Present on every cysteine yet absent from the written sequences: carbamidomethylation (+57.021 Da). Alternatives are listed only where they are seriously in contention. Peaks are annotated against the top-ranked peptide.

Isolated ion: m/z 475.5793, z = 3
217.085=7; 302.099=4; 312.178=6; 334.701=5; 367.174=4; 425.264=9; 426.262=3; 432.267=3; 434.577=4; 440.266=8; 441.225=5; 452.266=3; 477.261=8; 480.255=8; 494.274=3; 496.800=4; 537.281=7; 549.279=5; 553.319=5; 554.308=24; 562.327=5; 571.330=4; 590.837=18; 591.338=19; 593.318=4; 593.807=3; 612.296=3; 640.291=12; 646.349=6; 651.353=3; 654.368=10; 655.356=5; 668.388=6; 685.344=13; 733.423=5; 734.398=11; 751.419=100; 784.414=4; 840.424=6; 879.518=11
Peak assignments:
y2 +HR 312.178
y3 +L 425.264
y4 +Q 553.319
y5 +T 654.368
y6 +P 751.419
y7 +K 879.518
y7^2+ 440.266
y8^2+ +L 496.800
y9^2+ +M 562.327
y10^2+ +G 590.837
y11^2+ +E 655.356
b3 +DEG 302.099
y6-H2O 733.423
y6-NH3 734.398
y11-H2O^2+ 646.349
a2 217.085
y10^2+ M+1 591.338
Best hit: DEGMLKPTQLHR (0.99)
PTMs: none
Elemental formula: C60H101N19O19S
Cleavages seen: 10 of 11
Stretches of unproven order: H11-R12
Further peaks fit a co-eluting peptide: THGAICVMLEHR/3 at m/z 475.24, with b4 367.174, b5 480.255, y4 554.308, b6 640.291, y5 685.344, y6 784.414

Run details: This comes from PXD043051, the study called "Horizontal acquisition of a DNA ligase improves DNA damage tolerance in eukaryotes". The analysed material came from Adineta vaga. Protease: trypsin. Recorded on timsTOF Pro.